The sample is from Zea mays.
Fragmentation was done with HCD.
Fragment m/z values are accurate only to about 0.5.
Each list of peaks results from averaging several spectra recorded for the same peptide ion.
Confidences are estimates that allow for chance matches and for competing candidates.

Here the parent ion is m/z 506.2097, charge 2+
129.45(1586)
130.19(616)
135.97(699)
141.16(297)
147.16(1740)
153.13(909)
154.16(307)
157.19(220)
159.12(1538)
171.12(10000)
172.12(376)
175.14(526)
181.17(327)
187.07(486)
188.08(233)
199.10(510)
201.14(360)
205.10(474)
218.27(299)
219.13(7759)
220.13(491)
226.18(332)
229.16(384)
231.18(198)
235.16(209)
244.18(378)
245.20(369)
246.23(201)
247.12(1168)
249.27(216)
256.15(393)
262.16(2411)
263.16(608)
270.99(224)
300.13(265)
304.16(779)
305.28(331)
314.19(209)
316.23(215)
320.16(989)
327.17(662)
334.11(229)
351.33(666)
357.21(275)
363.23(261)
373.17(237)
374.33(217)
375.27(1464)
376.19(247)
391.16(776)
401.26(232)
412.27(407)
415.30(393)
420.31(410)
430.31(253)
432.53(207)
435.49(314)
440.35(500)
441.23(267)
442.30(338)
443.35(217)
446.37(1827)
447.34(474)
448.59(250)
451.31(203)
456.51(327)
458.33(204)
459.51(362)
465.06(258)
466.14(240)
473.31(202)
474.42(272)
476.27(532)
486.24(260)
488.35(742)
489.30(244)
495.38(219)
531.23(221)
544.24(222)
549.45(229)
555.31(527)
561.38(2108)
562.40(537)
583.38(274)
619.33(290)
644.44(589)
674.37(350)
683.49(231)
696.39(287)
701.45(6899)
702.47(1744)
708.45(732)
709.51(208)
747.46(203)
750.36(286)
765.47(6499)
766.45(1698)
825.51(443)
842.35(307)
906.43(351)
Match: DMGM(+15.99)DALDK
Conf.: secure
Lower-ranked matches: none close
Intensity explained: 39% | Order not fixed by the main ion series: D1-M2
Interpreted peaks: y1-NH3 at 130.19; y1 at 147.16; a2 at 219.13; b2-H2O at 229.16; y2-H2O at 244.18; b2 at 247.12; y2 at 262.16; b3 at 304.16; y3 at 375.27; y3 isotope at 376.19; y4 at 446.37; y4 isotope at 447.34; y5 at 561.38; y5 isotope at 562.40; b6-H2O at 619.33; y6 at 708.45; y6 isotope at 709.51; b7 at 750.36; y7 at 765.47; y7 isotope at 766.45